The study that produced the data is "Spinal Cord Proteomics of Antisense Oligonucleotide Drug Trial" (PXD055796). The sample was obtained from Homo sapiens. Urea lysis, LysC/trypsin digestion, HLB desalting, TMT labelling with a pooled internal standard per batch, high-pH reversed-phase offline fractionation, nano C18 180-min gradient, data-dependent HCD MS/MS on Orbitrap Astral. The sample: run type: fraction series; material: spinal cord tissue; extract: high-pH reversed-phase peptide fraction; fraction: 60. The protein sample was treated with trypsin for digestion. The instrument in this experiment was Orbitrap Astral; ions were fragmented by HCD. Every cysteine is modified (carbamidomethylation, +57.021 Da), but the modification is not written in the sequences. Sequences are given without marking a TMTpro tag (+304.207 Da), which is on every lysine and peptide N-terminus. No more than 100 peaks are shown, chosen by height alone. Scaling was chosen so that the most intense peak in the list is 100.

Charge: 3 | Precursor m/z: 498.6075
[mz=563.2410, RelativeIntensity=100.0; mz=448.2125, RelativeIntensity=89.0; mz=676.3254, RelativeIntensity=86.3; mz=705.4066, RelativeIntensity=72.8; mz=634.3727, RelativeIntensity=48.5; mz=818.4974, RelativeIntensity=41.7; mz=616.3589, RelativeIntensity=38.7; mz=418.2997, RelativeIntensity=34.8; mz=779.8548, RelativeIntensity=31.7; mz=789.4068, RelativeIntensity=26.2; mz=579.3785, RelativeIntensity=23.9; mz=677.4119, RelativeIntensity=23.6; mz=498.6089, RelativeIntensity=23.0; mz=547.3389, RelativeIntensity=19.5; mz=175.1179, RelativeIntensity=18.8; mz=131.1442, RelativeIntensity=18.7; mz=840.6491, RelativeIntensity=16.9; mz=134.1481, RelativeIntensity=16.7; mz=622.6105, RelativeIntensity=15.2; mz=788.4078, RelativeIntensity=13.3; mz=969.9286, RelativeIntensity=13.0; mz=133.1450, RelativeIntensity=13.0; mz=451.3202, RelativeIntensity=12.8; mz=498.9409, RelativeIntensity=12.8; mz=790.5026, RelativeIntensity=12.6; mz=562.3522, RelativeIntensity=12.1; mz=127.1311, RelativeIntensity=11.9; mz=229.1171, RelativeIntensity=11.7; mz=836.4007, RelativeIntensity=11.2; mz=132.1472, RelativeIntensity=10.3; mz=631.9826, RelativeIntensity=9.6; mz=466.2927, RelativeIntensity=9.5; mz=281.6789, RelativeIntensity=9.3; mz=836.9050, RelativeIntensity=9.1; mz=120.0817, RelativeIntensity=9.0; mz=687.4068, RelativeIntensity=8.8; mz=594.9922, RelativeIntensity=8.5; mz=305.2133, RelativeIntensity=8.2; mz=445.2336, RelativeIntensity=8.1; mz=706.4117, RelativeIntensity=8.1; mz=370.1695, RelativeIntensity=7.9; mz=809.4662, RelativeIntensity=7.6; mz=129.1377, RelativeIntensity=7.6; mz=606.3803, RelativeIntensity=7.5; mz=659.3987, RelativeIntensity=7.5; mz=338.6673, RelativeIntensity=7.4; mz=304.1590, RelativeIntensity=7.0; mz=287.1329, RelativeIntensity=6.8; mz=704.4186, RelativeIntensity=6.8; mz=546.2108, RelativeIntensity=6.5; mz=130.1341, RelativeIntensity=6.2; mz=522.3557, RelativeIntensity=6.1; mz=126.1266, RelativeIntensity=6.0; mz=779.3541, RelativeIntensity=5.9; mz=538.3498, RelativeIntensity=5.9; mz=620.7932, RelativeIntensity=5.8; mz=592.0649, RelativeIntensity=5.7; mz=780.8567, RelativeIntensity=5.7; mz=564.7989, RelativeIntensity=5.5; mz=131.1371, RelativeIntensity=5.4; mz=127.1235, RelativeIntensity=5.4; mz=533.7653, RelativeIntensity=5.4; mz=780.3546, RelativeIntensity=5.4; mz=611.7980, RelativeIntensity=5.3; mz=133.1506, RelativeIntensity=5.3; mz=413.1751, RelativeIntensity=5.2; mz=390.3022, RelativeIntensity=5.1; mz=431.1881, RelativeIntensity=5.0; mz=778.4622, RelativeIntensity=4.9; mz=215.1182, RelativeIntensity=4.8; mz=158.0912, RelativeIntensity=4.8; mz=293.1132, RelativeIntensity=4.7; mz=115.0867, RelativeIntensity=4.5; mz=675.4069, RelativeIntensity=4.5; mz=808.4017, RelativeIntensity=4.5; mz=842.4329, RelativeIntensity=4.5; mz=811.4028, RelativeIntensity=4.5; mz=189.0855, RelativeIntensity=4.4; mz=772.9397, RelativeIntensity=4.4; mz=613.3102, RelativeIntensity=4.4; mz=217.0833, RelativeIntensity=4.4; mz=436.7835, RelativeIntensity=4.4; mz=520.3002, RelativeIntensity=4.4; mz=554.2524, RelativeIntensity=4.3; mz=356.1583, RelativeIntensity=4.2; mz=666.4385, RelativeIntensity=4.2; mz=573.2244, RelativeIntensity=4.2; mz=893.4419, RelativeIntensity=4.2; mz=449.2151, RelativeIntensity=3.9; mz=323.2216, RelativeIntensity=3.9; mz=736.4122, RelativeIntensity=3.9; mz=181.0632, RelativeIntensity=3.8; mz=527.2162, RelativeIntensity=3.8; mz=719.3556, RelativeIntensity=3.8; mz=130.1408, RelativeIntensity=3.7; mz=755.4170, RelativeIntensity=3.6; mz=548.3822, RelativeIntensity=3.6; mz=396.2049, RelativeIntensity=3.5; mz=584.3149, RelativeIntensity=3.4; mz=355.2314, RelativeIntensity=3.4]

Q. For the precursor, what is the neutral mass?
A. By the relation M = (m/z − 1.00728) × 3, M is 1492.801 Da.

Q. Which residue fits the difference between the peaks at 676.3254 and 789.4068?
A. The gap amounts to 113.0814; the matching residue is leucine or isoleucine (L/I) at residue mass 113.0841.

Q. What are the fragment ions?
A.
  563.2410 y5
  448.2125 y4
  676.3254 y6
  705.4066 b4
  634.3727 b3
  818.4974 b5
  616.3589 b3-H2O
  418.2997 b1
  789.4068 y7
  677.4119 a4
  498.6089 prec^3
  547.3389 b2
  175.1179 y1
  131.1442 tag reporter
  134.1481 tag reporter
  133.1450 tag reporter
  498.9409 prec^3 iso1
  127.1311 tag reporter
  229.1171 internal LD
  132.1472 tag reporter
  687.4068 b4-H2O
  305.2133 cleaved tag
  706.4117 b4 iso1
  129.1377 tag reporter
  606.3803 a3
  338.6673 y6^2
  304.1590 y2
  287.1329 y2-NH3
  546.2108 y5-NH3
  130.1341 tag reporter
  126.1266 tag reporter
  131.1371 tag reporter
  127.1235 tag reporter
  133.1506 tag reporter
  390.3022 a1
  431.1881 y4-NH3
  158.0912 y1-NH3
  842.4329 y8-H2O
  189.0855 internal ES-CO
  217.0833 internal ES
  449.2151 y4 iso1
  130.1408 tag reporter

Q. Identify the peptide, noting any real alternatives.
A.
- IESALLDGSER | 0.99

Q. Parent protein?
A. Nidogen-2 (NID2, Q14112), residues 1210 to 1220.